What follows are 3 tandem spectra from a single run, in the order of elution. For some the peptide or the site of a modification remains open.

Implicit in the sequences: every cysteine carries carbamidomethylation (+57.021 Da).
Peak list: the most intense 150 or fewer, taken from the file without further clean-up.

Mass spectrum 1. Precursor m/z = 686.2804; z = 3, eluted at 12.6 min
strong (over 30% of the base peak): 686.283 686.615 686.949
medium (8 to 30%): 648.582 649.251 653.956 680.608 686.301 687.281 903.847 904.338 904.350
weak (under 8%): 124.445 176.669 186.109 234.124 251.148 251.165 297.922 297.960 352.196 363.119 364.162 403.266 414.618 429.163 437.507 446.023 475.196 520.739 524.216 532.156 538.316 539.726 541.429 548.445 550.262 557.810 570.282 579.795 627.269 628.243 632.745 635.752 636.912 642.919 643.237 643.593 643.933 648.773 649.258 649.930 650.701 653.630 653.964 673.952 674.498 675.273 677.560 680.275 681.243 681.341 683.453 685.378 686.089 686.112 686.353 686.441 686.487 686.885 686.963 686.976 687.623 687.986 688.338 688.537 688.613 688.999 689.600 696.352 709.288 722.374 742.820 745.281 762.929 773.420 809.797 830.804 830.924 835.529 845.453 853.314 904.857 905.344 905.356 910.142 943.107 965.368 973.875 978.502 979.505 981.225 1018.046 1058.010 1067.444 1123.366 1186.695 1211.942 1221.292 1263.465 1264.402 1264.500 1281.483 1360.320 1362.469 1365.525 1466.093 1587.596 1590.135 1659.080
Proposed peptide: IHTSEKPY[Phospho]EY[Phospho]RECGK
Probability: 99%
Close rivals: none close
Monoisotopic mass: 2055.8163 Da
Precursor mass error: +1.5 ppm
Explained intensity: 14%
Precursor neutral mass: 2055.819 Da
Identified fragments: 364.16 -> y3, 1264.40 -> y8, 745.28 -> y10 2+, 809.80 -> y11 2+, 853.31 -> y12 2+, 903.85 -> y13 2+, 648.58 -> y14 3+, 251.15 -> b2, 352.20 -> b3, 696.35 -> b6, 475.20 -> y4-H2O, 550.26 -> b5-H2O, 680.28 -> precursor-H2O 3+, 680.61 -> precursor-NH3 3+, 904.35 -> y13 2+ isotope, 904.86 -> y13 2+ 2nd isotope, 905.36 -> y13 2+ 3rd isotope

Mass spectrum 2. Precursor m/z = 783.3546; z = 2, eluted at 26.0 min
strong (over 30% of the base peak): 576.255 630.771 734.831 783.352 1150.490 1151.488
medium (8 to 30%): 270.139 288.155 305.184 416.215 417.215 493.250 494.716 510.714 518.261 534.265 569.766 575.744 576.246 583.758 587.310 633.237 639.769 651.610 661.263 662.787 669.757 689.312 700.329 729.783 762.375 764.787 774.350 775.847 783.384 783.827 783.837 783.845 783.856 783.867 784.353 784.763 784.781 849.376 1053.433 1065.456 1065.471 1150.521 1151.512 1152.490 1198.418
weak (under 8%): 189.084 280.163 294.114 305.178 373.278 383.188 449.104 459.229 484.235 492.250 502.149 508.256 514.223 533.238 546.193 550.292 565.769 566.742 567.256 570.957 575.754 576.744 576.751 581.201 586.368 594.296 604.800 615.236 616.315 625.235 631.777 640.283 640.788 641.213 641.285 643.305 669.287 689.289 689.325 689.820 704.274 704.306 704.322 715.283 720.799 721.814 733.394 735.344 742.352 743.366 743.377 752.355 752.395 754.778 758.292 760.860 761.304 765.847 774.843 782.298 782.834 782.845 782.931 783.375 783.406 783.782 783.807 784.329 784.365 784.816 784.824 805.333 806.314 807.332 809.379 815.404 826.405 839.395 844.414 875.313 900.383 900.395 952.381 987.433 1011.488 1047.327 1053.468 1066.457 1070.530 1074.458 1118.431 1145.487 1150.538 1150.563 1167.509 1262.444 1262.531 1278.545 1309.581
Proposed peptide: TSVQPTFTASQY[Phospho]R
Probability: 99%
Close rivals: none close
Monoisotopic mass: 1564.6923 Da
Precursor mass error: +1.5 ppm
Explained intensity: 28%
Precursor neutral mass: 1564.695 Da
Identified fragments: 633.24 -> y4, 704.27 -> y5, 805.33 -> y6, 952.38 -> y7, 1053.43 -> y8, 1150.49 -> y9, 575.75 -> y9 2+, 1278.55 -> y10, 639.77 -> y10 2+, 689.31 -> y11 2+, 189.08 -> b2, 288.16 -> b3, 416.22 -> b4, 615.24 -> y4-H2O, 566.74 -> y9-H2O 2+, 630.77 -> y10-H2O 2+, 270.14 -> b3-H2O, 743.38 -> b7-H2O, 844.41 -> b8-H2O, 774.35 -> precursor-H2O 2+, 783.35 -> precursor 2+, 518.26 -> int PTFTA, 417.22 -> b4 isotope, 689.82 -> y11 2+ isotope

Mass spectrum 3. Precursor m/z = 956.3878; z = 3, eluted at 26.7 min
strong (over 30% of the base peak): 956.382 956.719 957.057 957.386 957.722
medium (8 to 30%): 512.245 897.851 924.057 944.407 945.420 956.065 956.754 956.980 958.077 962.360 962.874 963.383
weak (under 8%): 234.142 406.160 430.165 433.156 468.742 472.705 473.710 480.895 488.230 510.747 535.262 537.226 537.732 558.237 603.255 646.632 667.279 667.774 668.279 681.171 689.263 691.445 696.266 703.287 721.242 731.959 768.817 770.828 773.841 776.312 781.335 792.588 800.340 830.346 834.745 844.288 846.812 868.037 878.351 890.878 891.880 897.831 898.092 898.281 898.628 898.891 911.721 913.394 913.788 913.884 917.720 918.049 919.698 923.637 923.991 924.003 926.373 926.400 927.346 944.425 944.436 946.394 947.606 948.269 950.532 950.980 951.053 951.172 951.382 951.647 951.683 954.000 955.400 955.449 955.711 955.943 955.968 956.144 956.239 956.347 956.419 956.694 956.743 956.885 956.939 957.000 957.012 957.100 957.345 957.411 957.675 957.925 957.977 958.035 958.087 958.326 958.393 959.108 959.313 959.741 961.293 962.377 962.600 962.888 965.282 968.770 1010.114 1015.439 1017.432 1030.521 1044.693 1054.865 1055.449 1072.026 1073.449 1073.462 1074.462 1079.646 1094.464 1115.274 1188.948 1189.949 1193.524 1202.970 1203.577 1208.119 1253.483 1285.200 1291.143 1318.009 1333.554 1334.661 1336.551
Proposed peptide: LPQQDHTTTTDS[Phospho]EMEEPY[Phospho]LQESK
Probability: 20%
Close rivals: LPQQDHT[Phospho]TTTDSEMEEPY[Phospho]LQESK, probability 20%; LPQQDHTT[Phospho]TTDSEMEEPY[Phospho]LQESK, probability 15%; LPQQDHTTT[Phospho]TDSEMEEPY[Phospho]LQESK, probability 15%
Precursor neutral mass: 2866.142 Da
Identified fragments for the leading candidate: 234.14 -> y2, 944.41 -> y7, 472.71 -> y7 2+, 1073.45 -> y8, 537.23 -> y8 2+, 1333.55 -> y10, 667.28 -> y10 2+, 703.29 -> b12 2+, 897.85 -> b15 2+, 962.38 -> b16 2+, 1188.95 -> b19 2+, 830.35 -> y6-NH3, 926.40 -> y7-H2O, 1055.45 -> y8-H2O, 1094.46 -> y18-H3PO4 2+, 913.39 -> b16-H3PO4 2+, 956.38 -> precursor 3+, 537.73 -> y8 2+ isotope, 956.72 -> precursor 3+ isotope

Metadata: Source species: Homo sapiens. The sample: strain: HEK293T; material: cell lysate; extract: TiO2 phosphopeptide enrichment. enzyme=trypsin.